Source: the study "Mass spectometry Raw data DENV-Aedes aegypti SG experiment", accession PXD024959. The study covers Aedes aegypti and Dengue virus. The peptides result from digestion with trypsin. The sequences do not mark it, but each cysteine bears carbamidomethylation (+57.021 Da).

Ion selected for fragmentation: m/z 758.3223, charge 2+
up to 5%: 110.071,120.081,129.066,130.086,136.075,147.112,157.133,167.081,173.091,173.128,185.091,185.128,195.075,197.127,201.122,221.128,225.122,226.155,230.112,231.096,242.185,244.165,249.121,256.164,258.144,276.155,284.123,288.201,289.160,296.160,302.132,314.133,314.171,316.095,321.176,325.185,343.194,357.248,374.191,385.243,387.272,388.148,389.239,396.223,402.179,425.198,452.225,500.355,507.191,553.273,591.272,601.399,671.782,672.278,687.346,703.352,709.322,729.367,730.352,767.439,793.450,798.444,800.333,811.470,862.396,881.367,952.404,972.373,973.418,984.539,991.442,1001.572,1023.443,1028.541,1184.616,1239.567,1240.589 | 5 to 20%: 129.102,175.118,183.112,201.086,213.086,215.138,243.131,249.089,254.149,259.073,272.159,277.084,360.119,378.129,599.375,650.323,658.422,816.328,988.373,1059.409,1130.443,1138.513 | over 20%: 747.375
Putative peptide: M(ox)ETFEDPPTYNR - secure, 99%
Formula: C65H94N16O24S; Calculated monoisotopic mass: 1514.6348 Da; Explained intensity: 49%; Cleavages seen: 10 of 11; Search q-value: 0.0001; Neutral mass: 1514.630 Da; Order taken from the database: M1-E2
Annotation: y1 = 175.118; y2 = 289.160; y3 = 452.225; y4 = 553.273; y5 = 650.323; y6 = 747.375; y6++ = 374.191; y7 = 862.396; y8 = 991.442; y9 = 1138.513; y10 = 1239.567; b2 = 277.084; b3 = 378.129; y6-H2O = 729.367; y6-NH3 = 730.352; b2-CH4SO = 213.086; b2-H2O = 259.073; b3-CH4SO = 314.133; b3-H2O = 360.119; b4-H2O = 507.191; a2 = 249.089; int TF-CO = 221.128; int ET = 231.096; int TF = 249.121; int PPT = 296.160; immonium F = 120.081; immonium Y = 136.075